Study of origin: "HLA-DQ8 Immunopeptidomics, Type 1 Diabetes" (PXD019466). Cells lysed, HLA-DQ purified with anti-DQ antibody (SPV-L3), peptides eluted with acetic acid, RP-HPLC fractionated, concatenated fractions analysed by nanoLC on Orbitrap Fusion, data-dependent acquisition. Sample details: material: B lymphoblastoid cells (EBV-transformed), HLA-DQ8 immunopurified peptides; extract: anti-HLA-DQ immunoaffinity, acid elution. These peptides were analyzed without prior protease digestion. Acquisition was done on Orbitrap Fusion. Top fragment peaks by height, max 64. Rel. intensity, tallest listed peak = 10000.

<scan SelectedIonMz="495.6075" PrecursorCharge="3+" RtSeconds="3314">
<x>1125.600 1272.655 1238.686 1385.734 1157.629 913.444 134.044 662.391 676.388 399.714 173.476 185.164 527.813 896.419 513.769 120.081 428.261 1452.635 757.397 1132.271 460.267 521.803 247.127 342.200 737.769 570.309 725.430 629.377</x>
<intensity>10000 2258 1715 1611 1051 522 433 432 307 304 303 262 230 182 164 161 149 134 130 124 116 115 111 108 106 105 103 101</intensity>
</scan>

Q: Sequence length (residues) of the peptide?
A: Residues: 13.

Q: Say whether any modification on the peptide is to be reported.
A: No, none.

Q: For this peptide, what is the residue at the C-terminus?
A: D, aspartate.

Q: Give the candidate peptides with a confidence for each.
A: {"VIDDRAARLDILD": "99%"}

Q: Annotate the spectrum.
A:
mz,ion
134.044,y1
185.164,a2
247.127,y2
342.200,y3-H2O
521.803,y9^2
570.309,y5-H2O
676.388,b12^2
1125.600,b10
1157.629,y10
1238.686,b11
1272.655,y11
1385.734,y12

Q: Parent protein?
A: Ras-related protein R-Ras2 (RRAS2, P62070), residues 56 to 68.

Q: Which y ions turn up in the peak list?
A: y1, y2, y9, y10, y11 and y12.

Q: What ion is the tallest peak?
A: The peak at m/z 1125.600 is the ion b10, which here means the first 10 residues (VIDDRAARLD), charge 1+.

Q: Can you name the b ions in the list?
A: b10, b11 and b12.